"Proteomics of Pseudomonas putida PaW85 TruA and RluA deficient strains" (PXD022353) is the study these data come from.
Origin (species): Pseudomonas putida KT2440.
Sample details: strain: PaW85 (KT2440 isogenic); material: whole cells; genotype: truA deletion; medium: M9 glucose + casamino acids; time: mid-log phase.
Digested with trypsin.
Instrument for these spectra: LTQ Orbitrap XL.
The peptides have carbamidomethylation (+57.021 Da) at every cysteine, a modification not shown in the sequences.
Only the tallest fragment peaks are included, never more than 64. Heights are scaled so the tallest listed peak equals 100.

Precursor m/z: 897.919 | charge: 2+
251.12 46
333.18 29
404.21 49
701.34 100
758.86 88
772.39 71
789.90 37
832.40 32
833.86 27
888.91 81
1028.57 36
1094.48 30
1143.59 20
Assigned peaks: 333.18 y3 | 404.21 y4 | 701.34 y7 | 772.39 y8 | 1028.57 y10 | 1143.59 y11 | 758.86 y15++ | 832.40 y16++ | 1094.48 b10 | 251.12 a2 | 888.91 parent-H2O++
Top hit: MFGSNDDKKAPAEAGEK
Conf.: 0.99
Mods: none
Formula: C75H119N21O28S
Calculated mass: 1793.8254 Da
Intensity explained: 90%
Backbone bonds with an ion: 8 of 16
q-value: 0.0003
Protein match: Signal recognition particle receptor FtsY (ftsY, Q88CR9)
Position in protein: 1-17
Protein's organism: Pseudomonas putida
Observed mass: 1793.823 Da
Order taken from the database: G3-D6, P11-E13, G15-K17